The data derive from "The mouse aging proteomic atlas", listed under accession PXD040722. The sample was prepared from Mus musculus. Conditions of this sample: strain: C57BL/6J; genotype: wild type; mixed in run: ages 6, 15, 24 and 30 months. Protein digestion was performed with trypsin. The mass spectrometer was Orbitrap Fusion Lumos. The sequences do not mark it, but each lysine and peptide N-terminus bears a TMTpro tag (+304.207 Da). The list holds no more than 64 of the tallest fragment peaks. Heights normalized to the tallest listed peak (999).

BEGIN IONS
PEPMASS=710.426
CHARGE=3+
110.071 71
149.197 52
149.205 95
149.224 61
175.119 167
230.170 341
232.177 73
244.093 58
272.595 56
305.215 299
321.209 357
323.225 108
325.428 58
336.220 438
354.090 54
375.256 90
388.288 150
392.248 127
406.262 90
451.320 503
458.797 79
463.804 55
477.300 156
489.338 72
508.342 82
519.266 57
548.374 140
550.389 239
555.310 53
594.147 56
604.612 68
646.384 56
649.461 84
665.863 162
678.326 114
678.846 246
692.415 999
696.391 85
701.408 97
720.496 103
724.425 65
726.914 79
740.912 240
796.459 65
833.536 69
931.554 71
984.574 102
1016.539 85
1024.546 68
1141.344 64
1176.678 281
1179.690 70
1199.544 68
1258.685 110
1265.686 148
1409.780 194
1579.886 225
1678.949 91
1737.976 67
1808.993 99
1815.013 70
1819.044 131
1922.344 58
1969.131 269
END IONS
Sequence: SEKPETEAVVK
Reliability: 99%
PTMs: only the fixed ones; Formula: C76[13C]21H164N16[15N]6O29; Matched intensity: 30%; Bond coverage: 7 of 10; Protein match: Spectrin beta chain, non-erythrocytic 1 (Sptbn1, Q62261); Specificity: one end was not made by the enzyme
Annotation:
cleaved tag	305.215
b1	392.248
y1	451.320
b3^2+	477.300
y2	550.389
y3	649.461
b7-H2O^2+	696.391
y4	720.496
b8^2+	740.912
y8	1176.678
b5	1179.690
b7	1409.780
b9	1579.886
b10	1678.949